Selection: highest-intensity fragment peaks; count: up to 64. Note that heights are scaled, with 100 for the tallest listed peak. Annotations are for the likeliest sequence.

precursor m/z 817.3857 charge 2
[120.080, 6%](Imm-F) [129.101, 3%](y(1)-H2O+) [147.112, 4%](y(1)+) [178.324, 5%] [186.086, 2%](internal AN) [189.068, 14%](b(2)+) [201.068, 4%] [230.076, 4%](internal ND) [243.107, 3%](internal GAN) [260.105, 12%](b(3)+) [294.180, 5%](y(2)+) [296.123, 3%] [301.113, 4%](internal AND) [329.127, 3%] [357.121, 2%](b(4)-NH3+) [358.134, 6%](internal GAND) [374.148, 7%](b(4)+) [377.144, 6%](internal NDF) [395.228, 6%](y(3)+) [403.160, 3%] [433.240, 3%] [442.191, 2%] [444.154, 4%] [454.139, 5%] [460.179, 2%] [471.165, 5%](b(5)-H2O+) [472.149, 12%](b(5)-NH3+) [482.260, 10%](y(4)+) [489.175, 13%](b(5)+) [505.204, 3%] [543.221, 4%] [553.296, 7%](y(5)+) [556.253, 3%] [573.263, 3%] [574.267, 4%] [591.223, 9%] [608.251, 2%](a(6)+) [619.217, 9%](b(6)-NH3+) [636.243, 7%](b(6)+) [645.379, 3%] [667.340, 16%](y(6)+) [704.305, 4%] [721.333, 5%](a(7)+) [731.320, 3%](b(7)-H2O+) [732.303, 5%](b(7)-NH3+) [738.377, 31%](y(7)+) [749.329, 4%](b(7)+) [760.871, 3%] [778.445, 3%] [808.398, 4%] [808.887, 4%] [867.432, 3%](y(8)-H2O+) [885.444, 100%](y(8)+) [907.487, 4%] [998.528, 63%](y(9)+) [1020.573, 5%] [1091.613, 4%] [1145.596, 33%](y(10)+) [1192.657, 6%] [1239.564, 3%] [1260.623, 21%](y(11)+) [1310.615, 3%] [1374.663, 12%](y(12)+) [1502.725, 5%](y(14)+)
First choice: MGANDFIFANASTFK
ID confidence: confident
Alternative assignments: n/a
Chemical formula: C74H108N18O22S | Calculated monoisotopic mass: 1632.7606 Da | Bonds covered: 14 of 14 | Neutral mass: 1632.757 Da

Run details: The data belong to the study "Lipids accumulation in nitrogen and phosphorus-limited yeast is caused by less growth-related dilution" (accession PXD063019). Organisms in this study: Yarrowia lipolytica and Rhodotorula toruloides. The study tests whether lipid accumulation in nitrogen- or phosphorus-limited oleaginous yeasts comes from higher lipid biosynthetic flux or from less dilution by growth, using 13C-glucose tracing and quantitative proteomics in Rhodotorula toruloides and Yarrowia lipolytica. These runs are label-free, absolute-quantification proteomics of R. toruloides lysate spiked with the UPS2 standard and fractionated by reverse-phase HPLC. The sample: strain: IFO0880; material: cells; method: label-free data-dependent acquisition, Orbitrap Fusion Lumos. Peptides were generated by digestion with trypsin. The fragmentation method was HCD.